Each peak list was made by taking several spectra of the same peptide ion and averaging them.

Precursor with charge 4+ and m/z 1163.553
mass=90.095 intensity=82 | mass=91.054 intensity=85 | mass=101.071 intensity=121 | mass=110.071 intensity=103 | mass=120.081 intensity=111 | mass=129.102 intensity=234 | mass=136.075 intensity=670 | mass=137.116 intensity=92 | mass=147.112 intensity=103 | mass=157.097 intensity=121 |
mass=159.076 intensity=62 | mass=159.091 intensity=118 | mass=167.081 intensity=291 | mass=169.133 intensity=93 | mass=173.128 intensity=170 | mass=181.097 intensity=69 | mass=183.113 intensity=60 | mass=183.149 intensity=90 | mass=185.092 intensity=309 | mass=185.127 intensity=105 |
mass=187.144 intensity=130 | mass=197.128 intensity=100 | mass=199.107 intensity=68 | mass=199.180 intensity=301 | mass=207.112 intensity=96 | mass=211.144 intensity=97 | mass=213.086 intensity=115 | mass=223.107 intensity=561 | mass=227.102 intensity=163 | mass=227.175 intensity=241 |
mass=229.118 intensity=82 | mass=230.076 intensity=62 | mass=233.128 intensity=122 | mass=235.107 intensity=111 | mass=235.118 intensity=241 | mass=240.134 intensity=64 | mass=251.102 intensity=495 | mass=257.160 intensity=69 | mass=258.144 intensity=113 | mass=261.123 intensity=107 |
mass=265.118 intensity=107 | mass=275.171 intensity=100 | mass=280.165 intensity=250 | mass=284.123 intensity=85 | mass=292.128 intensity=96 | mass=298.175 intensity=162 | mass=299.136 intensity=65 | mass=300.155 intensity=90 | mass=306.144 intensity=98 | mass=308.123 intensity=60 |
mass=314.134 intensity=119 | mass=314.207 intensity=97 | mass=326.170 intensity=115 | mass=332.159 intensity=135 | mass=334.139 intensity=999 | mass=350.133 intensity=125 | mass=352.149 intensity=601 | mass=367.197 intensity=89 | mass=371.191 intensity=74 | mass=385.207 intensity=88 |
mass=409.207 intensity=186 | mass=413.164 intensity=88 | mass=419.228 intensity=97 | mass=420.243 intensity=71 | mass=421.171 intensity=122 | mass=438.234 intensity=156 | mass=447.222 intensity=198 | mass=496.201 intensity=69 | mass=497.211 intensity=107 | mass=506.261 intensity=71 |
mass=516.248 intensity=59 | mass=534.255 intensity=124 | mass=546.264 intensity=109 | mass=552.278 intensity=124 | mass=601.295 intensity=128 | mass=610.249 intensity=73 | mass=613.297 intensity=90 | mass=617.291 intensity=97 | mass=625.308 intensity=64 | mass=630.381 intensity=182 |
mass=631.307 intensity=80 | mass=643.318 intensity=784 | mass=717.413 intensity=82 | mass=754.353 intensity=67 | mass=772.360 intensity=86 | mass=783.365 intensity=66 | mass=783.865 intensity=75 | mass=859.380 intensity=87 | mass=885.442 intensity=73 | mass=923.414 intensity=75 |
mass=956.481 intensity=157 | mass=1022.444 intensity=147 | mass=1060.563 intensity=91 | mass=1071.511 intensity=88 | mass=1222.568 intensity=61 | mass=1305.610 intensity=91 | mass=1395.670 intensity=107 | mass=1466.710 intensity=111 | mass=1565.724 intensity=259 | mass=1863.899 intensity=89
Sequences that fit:
* LLSPEVAN[Deamidated]DKTLYPDAETIKN[Deamidated]GEWQNDVGAASSIYEEYYQK (prob. 0.30)
* LLSPEVANDKTLYPDAETIKN[Deamidated]GEWQN[Deamidated]DVGAASSIYEEYYQK (prob. 0.25)
* LLSPEVAN[Deamidated]DKTLYPDAETIKNGEWQN[Deamidated]DVGAASSIYEEYYQK (prob. 0.05)
Positional isomers that this scan does not fully resolve.
Ions assigned for the leading candidate: 101.071 = Imm-Q, 129.102 = y(1)-H2O, 136.075 = Imm-Y, 147.112 = y(1), 159.091 = Imm-W, 199.180 = a(2), 227.175 = b(2), 257.160 = y(2)-H2O, 258.144 = y(2)-NH3, 275.171 = y(2), 314.207 = b(3), 438.234 = y(3), 601.295 = y(4), 859.380 = y(6), 1022.444 = y(7), 1222.568 = y(9)

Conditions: Sample: Escherichia coli. Fragmentation method: HCD.